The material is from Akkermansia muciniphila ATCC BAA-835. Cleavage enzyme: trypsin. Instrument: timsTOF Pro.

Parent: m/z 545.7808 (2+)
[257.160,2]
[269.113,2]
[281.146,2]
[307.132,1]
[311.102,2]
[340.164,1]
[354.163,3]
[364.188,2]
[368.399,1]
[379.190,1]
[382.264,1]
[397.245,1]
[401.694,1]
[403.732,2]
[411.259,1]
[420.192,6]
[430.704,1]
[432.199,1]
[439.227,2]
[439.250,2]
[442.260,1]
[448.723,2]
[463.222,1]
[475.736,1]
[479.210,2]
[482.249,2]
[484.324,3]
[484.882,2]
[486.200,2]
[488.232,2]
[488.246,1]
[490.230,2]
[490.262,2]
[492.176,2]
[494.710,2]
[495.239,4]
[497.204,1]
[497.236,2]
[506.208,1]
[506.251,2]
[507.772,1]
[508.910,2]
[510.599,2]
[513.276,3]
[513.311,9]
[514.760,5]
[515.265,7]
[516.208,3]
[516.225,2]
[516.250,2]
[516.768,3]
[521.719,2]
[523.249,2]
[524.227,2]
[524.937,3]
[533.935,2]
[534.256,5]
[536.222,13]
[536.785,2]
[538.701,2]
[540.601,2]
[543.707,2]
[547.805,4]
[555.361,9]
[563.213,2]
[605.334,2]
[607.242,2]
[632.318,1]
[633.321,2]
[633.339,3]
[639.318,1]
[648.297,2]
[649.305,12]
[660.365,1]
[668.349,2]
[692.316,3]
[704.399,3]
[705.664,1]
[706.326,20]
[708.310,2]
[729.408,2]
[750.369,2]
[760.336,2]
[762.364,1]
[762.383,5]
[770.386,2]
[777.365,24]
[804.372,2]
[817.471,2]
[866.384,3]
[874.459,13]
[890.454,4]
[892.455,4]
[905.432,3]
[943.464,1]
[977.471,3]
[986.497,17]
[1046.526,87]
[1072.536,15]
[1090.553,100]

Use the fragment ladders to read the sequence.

The uncharged mass of the precursor at m/z 545.7808 (2+) is 1089.547 Da.

From a start of water plus a proton (19.018), the y ions read from the C-terminal end:
y? 479.210: +460.192 = a stretch that the mass alone does not identify
y? 536.222: +57.012 = G
y? 649.305: +113.083 = L/I
y? 706.326: +57.021 = G
y? 777.365: +71.039 = A
y? 890.454: +113.089 = L/I
y? 977.471: +87.017 = S
Delta mass, final y ion to intact peptide (MH+): 113.08 = L/I

b series read N-terminus first; origin at a proton (1.007):
b? 442.260: +441.253 = a stretch that the mass alone does not identify
b? 555.361: +113.101 = L/I

From these steps alone: LSLAGLG[460.192 Da]. L is written for L/I.

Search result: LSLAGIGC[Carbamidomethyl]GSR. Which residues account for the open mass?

- C[Carbamidomethyl]GSR: calculated 460.185, observed 460.192
Total: 1089.560 Da calculated, 1089.547 Da from the precursor.

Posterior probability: 90%
Labelled peaks:
mz,ion
479.21,y4
536.22,y5 +G
649.31,y6 +I
706.33,y7 +G
777.37,y8 +A
890.45,y9 +L
977.47,y10 +S
442.26,b5
555.36,b6 +I
760.34,y8-NH3
536.79,parent-H2O++